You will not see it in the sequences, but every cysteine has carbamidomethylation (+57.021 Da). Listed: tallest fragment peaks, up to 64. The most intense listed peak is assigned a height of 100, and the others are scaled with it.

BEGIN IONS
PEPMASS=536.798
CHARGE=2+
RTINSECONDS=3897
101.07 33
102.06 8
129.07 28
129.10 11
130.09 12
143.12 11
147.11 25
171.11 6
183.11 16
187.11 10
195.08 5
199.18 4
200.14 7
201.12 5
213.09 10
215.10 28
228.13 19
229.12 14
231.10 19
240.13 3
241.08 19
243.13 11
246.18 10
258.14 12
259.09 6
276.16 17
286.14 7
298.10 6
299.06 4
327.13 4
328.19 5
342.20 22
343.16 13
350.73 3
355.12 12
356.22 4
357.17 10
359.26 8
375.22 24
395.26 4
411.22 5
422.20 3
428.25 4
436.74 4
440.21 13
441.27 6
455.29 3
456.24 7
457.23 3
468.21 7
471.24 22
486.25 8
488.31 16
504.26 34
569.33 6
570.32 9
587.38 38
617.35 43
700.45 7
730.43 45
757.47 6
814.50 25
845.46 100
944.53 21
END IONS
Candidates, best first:
1. GAVDLIEVEK, 0.99
PTMs: none | Intensity explained: 69% | Protein match: ACT domain-containing protein (AXG93_3491s1010, A0A176VPN1) | Protein positions: 871-880 | Observed mass: 1071.581 Da | Order not fixed by the main ion series: G1-A2
Annotated peaks:
| m/z | ion |
|---|---|
| 147.11 | y1 |
| 276.16 | y2 |
| 375.22 | y3 |
| 504.26 | y4 |
| 617.35 | y5 |
| 730.43 | y6 |
| 845.46 | y7 |
| 944.53 | y8 |
| 129.07 | b2 |
| 228.13 | b3 |
| 343.16 | b4 |
| 456.24 | b5 |
| 569.33 | b6 |
| 129.10 | y1-H2O |
| 130.09 | y1-NH3 |
| 258.14 | y2-H2O |
| 486.25 | y4-H2O |
| 101.07 | a2 |
| 200.14 | a3 |
| 428.25 | a5 |
| 143.12 | int. AV-CO |
| 171.11 | int. AV |
| 187.11 | int. VD-CO |
| 201.12 | int. DL-CO |
| 215.10 | int. VD |
| 229.12 | int. DL |
| 243.13 | int. IE |
| 286.14 | int. AVD |
| 328.19 | int. VDL |
| 342.20 | int. DLI |
| 356.22 | int. LIE |
| 441.27 | int. VDLI |
| 455.29 | int. LIEV |
| 471.24 | int. DLIE |
| 102.06 | imm E |

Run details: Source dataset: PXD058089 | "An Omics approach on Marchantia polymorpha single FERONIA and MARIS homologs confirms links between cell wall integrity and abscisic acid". organism=Marchantia polymorpha. Sample conditions: run type: fraction series; material: thallus with rhizoids; pooled conditions: Tak-1, Tak-2, Mpfer-1, Mpmri-1; extract: strong cation exchange fractionation; fraction: SCX fraction 5. Enzyme: trypsin. Instrument used: Q Exactive Plus. Fragmentation used: HCD.